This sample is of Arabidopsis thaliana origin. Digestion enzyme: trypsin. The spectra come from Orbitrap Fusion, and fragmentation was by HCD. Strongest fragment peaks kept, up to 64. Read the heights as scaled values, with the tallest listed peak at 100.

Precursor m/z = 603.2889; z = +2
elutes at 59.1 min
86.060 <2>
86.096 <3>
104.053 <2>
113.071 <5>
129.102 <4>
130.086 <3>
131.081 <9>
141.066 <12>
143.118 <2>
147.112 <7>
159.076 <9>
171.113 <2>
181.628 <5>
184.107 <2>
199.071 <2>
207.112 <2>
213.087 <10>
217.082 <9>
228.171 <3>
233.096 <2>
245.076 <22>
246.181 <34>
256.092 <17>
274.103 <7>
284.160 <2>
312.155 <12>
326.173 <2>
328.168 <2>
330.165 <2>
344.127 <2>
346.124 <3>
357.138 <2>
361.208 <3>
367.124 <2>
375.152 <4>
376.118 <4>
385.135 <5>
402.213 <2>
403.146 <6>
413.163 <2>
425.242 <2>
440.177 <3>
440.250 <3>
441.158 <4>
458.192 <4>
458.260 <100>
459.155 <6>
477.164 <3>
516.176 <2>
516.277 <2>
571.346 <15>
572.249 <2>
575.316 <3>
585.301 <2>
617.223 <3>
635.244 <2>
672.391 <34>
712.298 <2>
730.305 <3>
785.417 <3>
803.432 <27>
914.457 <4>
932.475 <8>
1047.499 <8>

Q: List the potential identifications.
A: GTDEMTIPDVK
Match confidence: near certain

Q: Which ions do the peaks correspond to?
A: L/I immonium = 86.096 | M immonium = 104.053 | y1-18 = 129.102 | y1-17 = 130.086 | a2 = 131.081 | b2-18 = 141.066 | y1 = 147.112 | b2 = 159.076 | internal TD-18 = 199.071 | internal PD = 213.087 | internal TD = 217.082 | y2-18 = 228.171 | internal MT = 233.096 | internal DE = 245.076 | y2 = 246.181 | b3-18 = 256.092 | b3 = 274.103 | internal PDV = 312.155 | internal IPD = 326.173 | internal TDE = 346.124 | y3 = 361.208 | a4 = 375.152 | internal DEM = 376.118 | b4-18 = 385.135 | b4 = 403.146 | internal IPDV = 425.242 | y4-18 = 440.250 | y4 = 458.260 | internal TDEM = 477.164 | b5-18 = 516.176 | y5 = 571.346 | b6-18 = 617.223 | y6 = 672.391 | b7-18 = 730.305 | y7-18 = 785.417 | y7 = 803.432 | y8-18 = 914.457 | y8 = 932.475 | y9 = 1047.499

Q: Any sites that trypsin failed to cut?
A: There are none.

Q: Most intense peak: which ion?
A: m/z 458.260: y4, the last 4 residues (PDVK), charge 1+.

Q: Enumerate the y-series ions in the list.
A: y1, y2, y3, y4, y5, y6, y7, y8 and y9.